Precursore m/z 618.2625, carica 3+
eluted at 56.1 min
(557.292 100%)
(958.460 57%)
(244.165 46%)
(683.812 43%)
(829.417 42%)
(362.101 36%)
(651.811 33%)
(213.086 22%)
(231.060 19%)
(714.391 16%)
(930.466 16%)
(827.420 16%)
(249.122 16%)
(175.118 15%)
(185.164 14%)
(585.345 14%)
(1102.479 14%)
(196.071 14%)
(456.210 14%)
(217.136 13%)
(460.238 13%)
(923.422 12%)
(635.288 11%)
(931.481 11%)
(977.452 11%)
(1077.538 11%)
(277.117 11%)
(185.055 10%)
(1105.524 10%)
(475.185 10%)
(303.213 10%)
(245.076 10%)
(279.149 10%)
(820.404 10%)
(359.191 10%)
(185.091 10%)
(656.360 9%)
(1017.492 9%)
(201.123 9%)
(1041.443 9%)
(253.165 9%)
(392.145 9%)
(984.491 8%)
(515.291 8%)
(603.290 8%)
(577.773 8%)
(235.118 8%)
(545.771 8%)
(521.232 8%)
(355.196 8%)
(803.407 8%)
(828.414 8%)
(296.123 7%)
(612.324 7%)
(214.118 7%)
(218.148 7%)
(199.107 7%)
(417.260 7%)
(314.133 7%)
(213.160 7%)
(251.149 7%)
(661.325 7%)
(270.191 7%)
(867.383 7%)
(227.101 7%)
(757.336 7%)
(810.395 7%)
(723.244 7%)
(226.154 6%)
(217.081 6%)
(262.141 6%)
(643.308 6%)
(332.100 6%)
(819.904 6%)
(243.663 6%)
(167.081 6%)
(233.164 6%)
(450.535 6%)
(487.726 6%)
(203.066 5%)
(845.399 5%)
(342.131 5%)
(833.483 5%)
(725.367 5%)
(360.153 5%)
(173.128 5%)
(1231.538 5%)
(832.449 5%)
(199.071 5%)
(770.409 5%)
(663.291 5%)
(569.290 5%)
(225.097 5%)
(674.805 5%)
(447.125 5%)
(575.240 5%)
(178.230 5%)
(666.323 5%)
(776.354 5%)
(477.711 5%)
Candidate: DDMIFEDC[Carbamidomethyl]GNVPSEPK
Match probability: 0.99
Alternative assignments: n/a
Theoretical neutral mass: 1851.7655 Da
Error: +0.1 ppm
Cleavages seen: 10 of 15
Organism: Mus musculus
Residues the ladder does not order: F5-E6, D7-C8, S13-E14, P15-K16
Fragment ions: 203.066 is a2; 226.154 is y2-H2O; 231.060 is b2; 244.165 is y2; 279.149 is y5++; 296.123 is PSE-H2O internal; 314.133 is PSE internal; 332.100 is C[Carbamidomethyl]GN internal; 355.196 is y3-H2O; 362.101 is b3; 392.145 is FED internal; 447.125 is DC[Carbamidomethyl]GN internal; 460.238 is y4; 475.185 is b4; 557.292 is y5; 656.360 is y6; 770.409 is y7; 810.395 is y8-NH3; 827.420 is y8; 1102.479 is y10
Probable co-eluting peptide: LRFPAEDEFPDLSSHNNHM[Oxidation]AK [z=4] - 218.148 is y2; 270.191 is b2; 417.260 is b3; 585.345 is b5; 714.391 is b6; 829.417 is b7; 867.383 is y7; 958.460 is b8; 1105.524 is b9

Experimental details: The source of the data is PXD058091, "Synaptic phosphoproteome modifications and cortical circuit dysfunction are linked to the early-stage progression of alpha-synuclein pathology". Species of origin: Mus musculus. Sample details: strain: C57; material: sensorimotor cortex homogenate; treatment: alpha-synuclein preformed fibrils; time: 3 months post-injection; extract: phosphopeptide enrichment (PolyMAC). Peptides were produced with trypsin as the protease. The mass spectrometer used was Orbitrap Fusion Lumos, with HCD as the fragmentation method.